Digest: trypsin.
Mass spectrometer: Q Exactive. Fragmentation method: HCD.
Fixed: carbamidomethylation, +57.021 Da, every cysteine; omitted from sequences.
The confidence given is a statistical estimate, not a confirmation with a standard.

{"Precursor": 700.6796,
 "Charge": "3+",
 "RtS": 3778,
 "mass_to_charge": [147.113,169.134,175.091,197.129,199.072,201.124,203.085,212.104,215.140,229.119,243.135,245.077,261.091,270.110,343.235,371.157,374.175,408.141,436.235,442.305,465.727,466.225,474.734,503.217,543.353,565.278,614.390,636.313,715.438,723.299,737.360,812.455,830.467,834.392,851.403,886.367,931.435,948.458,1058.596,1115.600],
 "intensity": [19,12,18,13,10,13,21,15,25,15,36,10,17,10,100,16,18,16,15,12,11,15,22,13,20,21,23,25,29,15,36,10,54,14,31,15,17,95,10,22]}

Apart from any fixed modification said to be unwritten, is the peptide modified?
No reportable modification.

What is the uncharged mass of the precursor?
Applying (m/z − 1.00728) × 3 yields 2099.017 Da.

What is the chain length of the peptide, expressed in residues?
A total of 19 residues.

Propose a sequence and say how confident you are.
AMLDEYYVGDIDTATVPVK
Confidence: very high, 99%

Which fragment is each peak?
147.113: y(1)
175.091: a(2)
203.085: b(2)
343.235: y(3)
408.141: int(DEY)
442.305: y(4)
543.353: y(5)
614.390: y(6)
715.438: y(7)
723.299: b(6)
812.455: y(8)-H2O
830.467: y(8)
886.367: b(7)
1115.600: y(11)
Likely co-fragmented peptide: IEMELFADTTPNTAENFR/3 at m/z 700.33, with b(2) 243.135, b(3) 374.175, y(3) 436.235, b(4) 503.217, y(4) 565.278, y(5) 636.313, y(6) 737.360, y(7) 851.403, y(8) 948.458